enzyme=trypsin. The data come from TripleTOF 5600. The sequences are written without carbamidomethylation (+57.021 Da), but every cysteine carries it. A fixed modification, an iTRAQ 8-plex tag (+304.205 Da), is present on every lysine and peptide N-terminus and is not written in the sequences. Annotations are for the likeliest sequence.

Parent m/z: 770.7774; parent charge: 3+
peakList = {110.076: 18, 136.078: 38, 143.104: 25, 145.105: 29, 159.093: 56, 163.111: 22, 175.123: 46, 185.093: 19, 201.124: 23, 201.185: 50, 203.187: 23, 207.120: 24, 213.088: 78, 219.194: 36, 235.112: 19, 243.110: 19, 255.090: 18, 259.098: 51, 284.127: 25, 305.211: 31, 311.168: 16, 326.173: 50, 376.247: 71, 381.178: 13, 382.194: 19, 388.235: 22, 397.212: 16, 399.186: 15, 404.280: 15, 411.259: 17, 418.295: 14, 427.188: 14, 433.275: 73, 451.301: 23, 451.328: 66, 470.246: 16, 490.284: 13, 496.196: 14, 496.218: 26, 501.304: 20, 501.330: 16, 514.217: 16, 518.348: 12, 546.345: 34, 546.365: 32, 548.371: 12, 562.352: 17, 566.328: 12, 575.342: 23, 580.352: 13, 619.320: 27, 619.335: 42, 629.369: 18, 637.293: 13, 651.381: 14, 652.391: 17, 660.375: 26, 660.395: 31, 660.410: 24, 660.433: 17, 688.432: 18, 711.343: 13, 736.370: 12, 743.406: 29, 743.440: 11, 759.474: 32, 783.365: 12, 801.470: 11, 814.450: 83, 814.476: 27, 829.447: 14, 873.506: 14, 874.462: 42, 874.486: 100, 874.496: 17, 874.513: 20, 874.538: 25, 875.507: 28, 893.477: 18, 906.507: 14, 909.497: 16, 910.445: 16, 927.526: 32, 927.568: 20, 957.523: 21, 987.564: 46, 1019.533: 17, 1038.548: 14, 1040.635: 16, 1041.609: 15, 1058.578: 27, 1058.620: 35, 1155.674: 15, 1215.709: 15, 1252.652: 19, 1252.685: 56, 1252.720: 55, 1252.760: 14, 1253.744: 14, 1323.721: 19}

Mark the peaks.
y3 at 388.235 | y4 at 501.304 | y5 at 629.369 | y6 at 743.406 | y7 at 814.450 | y8 at 927.526 | y9 at 1040.635 | y11 at 1252.685 | y12 at 1323.721 | b1 at 376.247 | b2 at 433.275 | b3 at 546.365 | b4 at 660.395 | b5 at 759.474 | b6 at 874.496 | b7 at 987.564 | b8 at 1058.620 | b9 at 1155.674 | y16-NH3²⁺ at 874.462 | intact tag at 305.211

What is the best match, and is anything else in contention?
- AGLNVDIAPDLIANQLNVR | 99%

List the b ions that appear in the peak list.
b1, b2, b3, b4, b5, b6, b7, b8 and b9.

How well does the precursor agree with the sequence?
Calculated m/z: 770.7743; error: +4.1 ppm.